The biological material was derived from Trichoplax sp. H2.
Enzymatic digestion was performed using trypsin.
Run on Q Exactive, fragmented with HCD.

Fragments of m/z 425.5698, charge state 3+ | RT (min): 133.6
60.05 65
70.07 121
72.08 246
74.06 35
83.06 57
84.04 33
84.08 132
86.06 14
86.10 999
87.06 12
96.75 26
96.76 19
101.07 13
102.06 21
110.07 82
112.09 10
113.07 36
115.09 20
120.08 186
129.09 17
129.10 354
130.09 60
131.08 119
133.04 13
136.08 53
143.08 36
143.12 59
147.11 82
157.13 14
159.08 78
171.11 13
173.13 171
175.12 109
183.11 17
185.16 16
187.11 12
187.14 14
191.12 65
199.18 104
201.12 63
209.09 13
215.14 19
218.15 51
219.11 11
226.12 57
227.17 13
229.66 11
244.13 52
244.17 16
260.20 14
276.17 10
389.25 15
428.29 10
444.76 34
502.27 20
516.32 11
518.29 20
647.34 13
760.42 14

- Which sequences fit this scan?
  ASIDKLEELTR
Confidence: 0.99

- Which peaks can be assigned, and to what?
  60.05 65 imm S
70.07 121 n/a
72.08 246 n/a
74.06 35 imm T
83.06 57 n/a
84.04 33 imm E-H2O
84.08 132 imm K-NH3
86.06 14 n/a
86.10 999 imm L/I
87.06 12 n/a
96.75 26 n/a
96.76 19 n/a
101.07 13 n/a
102.06 21 imm E
110.07 82 n/a
112.09 10 imm R-NH3
113.07 36 n/a
115.09 20 n/a
120.08 186 n/a
129.09 17 n/a
129.10 354 n/a
130.09 60 n/a
131.08 119 a2
133.04 13 n/a
136.08 53 n/a
143.08 36 n/a
143.12 59 n/a
147.11 82 n/a
157.13 14 n/a
159.08 78 b2
171.11 13 n/a
173.13 171 n/a
175.12 109 y1
183.11 17 n/a
185.16 16 n/a
187.11 12 n/a
187.14 14 n/a
191.12 65 n/a
199.18 104 n/a
201.12 63 n/a
209.09 13 n/a
215.14 19 n/a
218.15 51 n/a
219.11 11 n/a
226.12 57 n/a
227.17 13 n/a
229.66 11 n/a
244.13 52 n/a
244.17 16 a3
260.20 14 n/a
276.17 10 y2
389.25 15 y3
428.29 10 n/a
444.76 34 y7^2
502.27 20 y8^2
516.32 11 n/a
518.29 20 y4
647.34 13 y5
760.42 14 y6

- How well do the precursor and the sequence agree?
  By calculation the m/z is 425.5699, which means an error of -0.2 ppm.